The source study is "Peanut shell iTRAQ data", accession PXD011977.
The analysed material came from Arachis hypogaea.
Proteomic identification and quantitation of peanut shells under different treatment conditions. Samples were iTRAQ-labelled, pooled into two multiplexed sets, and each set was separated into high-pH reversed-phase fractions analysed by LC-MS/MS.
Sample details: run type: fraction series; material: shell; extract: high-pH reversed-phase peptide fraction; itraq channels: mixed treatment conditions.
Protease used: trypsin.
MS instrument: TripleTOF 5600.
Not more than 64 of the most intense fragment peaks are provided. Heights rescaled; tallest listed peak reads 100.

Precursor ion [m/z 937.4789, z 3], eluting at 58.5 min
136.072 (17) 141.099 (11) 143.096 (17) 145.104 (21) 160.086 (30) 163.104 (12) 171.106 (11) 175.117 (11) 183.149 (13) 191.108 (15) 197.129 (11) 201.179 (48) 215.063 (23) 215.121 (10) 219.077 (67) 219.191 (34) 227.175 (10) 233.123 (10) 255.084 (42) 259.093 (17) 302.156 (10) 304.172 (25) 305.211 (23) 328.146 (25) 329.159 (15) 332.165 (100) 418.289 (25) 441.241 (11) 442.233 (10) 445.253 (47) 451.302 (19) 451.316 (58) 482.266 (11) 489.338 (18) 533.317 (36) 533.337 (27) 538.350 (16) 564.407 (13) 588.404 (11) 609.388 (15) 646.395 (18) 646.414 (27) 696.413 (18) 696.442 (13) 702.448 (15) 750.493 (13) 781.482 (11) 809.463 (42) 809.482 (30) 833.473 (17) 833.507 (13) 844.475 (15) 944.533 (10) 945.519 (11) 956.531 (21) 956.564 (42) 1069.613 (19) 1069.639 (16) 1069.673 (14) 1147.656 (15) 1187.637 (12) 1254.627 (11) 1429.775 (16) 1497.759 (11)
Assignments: {"451.316": "y1", "564.407": "y2", "750.493": "y3", "1254.627": "y7", "418.289": "b1", "533.317": "b2", "646.414": "b3", "809.463": "b4", "956.531": "b5", "1069.613": "b6", "482.266": "y5-NH3 2+", "136.072": "immonium Y", "305.211": "whole tag"}
Sequences that fit: {"(itraq8)-IDLYFILNPYC(cam)NDDWLK(itraq8)": 0.99}
Mods: an iTRAQ 8-plex tag on the N-terminus, carbamidomethylation on C11 and an iTRAQ 8-plex tag on K17
Precursor mass error: -16.4 ppm
Share of listed intensity explained: 23%
Bond coverage: 10 of 16
Species: Arachis hypogaea
Precursor neutral mass: 2809.415 Da
Residues the ladder does not order: L7-Y10, C11-D14